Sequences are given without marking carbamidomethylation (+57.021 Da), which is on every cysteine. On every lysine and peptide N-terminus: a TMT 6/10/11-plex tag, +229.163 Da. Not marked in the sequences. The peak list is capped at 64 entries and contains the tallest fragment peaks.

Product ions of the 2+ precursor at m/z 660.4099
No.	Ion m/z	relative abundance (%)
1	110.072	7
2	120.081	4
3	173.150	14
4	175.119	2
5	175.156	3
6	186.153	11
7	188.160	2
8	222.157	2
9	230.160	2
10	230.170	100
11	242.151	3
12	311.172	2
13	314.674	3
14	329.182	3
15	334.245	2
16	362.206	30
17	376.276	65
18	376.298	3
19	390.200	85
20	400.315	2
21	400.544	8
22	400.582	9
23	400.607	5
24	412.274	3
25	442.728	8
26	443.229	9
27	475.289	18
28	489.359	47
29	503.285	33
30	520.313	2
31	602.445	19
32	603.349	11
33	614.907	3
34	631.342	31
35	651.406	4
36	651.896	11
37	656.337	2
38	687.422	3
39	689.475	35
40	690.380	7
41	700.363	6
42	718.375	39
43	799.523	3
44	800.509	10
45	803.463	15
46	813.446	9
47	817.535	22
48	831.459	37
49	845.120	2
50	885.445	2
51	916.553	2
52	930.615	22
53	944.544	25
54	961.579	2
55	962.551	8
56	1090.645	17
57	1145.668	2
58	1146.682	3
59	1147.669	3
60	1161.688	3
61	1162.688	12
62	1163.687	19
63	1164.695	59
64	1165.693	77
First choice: CIQSILK (firm, 99%)
Chemical formula: C53[13C]8H108N12[15N]2O15S; Precursor mass error: +0.3 ppm; Bonds covered: 6 of 6; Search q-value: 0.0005; Species: Rattus norvegicus; Observed mass: 1318.805 Da
Peak labels:
230.17,whole tag
242.15,int(IQ)
311.17,int(IQS-H2O)
329.18,int(IQS)
362.21,a_1
376.28,y_1
390.20,b_1
475.29,a_2
489.36,y_2
503.29,b_2
602.45,y_3
603.35,a_3
631.34,b_3
651.41,precursor-H2O(2+)
651.90,precursor-NH3(2+)
689.48,y_4
690.38,a_4
700.36,b_4-H2O
718.38,b_4
799.52,y_5-H2O
800.51,y_5-NH3
803.46,a_5
813.45,b_5-H2O
817.54,y_5
831.46,b_5
916.55,a_6
930.62,y_6
944.54,b_6

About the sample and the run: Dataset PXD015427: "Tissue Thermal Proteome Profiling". The sample comes from Rattus norvegicus. Heated tissue or blood lysates processed with modified SP3, trypsin digestion, TMT10 labelling; shotgun LC-MS/MS on Q Exactive and Orbitrap Fusion Lumos. The proteins had been digested by trypsin. The peptide ions were fragmented by HCD.